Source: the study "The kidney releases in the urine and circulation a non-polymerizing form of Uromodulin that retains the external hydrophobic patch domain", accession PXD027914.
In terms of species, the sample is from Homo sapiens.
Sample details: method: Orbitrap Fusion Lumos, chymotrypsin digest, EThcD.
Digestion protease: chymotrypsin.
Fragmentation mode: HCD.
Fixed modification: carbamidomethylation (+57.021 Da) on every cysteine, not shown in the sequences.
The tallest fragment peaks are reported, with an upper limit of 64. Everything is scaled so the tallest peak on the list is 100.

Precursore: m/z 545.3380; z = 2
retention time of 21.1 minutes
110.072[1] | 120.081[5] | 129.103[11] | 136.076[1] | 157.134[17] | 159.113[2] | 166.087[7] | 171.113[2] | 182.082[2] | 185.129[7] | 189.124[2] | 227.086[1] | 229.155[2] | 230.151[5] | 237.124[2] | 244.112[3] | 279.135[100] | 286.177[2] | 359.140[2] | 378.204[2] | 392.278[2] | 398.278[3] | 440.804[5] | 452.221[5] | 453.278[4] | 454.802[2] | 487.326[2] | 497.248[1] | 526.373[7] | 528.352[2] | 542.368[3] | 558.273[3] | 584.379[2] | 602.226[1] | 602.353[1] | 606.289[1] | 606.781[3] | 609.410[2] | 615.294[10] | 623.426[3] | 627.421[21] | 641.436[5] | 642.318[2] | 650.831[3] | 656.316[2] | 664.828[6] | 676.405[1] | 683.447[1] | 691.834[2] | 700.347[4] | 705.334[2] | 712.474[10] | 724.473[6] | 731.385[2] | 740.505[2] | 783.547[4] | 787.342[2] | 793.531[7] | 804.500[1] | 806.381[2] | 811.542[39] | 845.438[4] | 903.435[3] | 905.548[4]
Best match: AITKKVAVPY
Estimated probability: 99%
Mods: none
Mass error: +1.9 ppm
Cleavages seen: 8 of 9
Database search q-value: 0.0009
From protein: Carboxypeptidase E (CPE, P16870)
Location: 430-439
Species: Homo sapiens
Residues whose order the peaks leave open: A1-I2
Annotated peaks: 136.08 -> imm Y; 157.13 -> a2; 171.11 -> VA internal; 182.08 -> y1; 185.13 -> b2; 230.15 -> TK internal; 279.14 -> y2; 286.18 -> b3; 378.20 -> y3; 398.28 -> KVAV internal; 453.28 -> y8 2+; 454.80 -> b9 2+; 542.37 -> b5; 623.43 -> b6-H2O; 641.44 -> b6; 676.41 -> y6; 712.47 -> b7; 783.55 -> a8; 793.53 -> b8-H2O; 804.50 -> y7; 811.54 -> b8; 905.55 -> y8